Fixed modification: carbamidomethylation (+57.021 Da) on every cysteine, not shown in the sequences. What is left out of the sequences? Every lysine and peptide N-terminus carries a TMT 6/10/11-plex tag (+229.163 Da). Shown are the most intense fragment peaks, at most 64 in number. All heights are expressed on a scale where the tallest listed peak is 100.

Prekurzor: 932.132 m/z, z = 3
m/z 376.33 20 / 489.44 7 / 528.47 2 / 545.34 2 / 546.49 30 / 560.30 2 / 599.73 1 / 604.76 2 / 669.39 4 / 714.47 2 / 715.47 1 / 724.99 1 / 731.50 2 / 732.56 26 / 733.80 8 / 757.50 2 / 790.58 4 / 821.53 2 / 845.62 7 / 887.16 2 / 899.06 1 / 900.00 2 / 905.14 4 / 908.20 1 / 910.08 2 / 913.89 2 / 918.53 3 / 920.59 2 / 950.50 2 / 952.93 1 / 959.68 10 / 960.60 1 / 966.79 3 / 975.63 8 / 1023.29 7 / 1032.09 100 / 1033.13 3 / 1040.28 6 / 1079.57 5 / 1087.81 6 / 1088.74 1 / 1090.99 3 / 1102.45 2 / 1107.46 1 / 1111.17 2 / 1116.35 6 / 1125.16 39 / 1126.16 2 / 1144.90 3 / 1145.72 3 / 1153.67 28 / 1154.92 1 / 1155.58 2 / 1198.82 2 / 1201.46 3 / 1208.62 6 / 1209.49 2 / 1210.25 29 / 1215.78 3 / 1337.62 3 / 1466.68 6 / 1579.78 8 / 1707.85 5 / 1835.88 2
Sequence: AAGMNM[Oxidation]EEEEELQQNLWGLK - likely, 80%; or AAGM[Oxidation]NMEEEEELQQNLWGLK - unlikely, 15%
Too few site-determining ions to place the modification firmly.
Protein: Translation initiation factor eIF2B subunit epsilon (EIF2B5, Q13144) | Organism: Homo sapiens
Peaks accounted for (top candidate):
b16++ 1032.09
b17++ 1125.16
y3 546.49
b19++ 1210.25
b18++ 1153.67
y4 732.56
y1 376.33
y6 959.68
b15++ 975.63
b12 1579.78
y2 489.44
b16-H2O++ 1023.29
y5 845.62
b9 1208.62
b11 1466.68
y7 1087.81
b13 1707.85
b8 1079.57
b12++ 790.58
b10++ 669.39
b14++ 918.53
y8 1215.78
b10 1337.62
b14 1835.88
y4-H2O 714.47
b7 950.50
b9 iso1 1209.49
y6 iso1 960.60
y7 iso1 1088.74

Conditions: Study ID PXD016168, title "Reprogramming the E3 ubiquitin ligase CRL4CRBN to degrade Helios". Taxonomy: Homo sapiens. Sample conditions: run type: fraction series; strain: Jurkat; material: cells; health: T-cell acute lymphoblastic leukemia cell line; time: 4 hours; tmt channels: vehicle (DMSO) x3, ALV1 1 µM, ALV2 1 µM; fraction: 11. The protease here was trypsin. These are CID spectra acquired on Orbitrap Fusion Lumos. The fragment scans are low resolution (about ±0.5 m/z).